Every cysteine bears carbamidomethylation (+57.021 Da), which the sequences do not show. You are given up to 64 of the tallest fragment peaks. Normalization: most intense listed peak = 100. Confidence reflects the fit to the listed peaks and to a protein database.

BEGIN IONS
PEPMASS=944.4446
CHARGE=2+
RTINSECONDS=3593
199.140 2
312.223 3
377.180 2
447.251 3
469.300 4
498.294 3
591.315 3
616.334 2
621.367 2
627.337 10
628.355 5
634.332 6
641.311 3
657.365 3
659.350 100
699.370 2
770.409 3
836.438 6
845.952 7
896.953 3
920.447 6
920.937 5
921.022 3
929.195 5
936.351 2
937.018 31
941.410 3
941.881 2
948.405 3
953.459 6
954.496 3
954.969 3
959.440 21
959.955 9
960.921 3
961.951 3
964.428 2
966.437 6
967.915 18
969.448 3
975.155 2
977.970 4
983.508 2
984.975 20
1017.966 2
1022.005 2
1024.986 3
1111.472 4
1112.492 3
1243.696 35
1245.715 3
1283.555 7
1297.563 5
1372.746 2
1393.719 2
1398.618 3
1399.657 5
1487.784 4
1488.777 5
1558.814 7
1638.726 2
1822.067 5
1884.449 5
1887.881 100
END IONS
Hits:
1. VYNLTSVDMVYEDDPK (90%)
Modifications: none; Calculated monoisotopic mass: 1886.8608 Da; Mass error: +7.3 ppm; Intensity explained: 21%; Backbone bonds with an ion: 4 of 15; From protein: Uridylate kinase (CSP5_1377, A0A1N5VGW0); Location: 138-153; Species: Cuniculiplasma divulgatum; Precursor neutral mass: 1886.875 Da
Assignments:
377.180	b3
591.315	b5
1111.472	y9
1297.563	y11
1398.618	y12
1887.881	p

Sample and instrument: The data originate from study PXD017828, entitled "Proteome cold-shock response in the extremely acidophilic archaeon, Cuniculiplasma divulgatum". Organism(s): Cuniculiplasma divulgatum. enzyme=trypsin.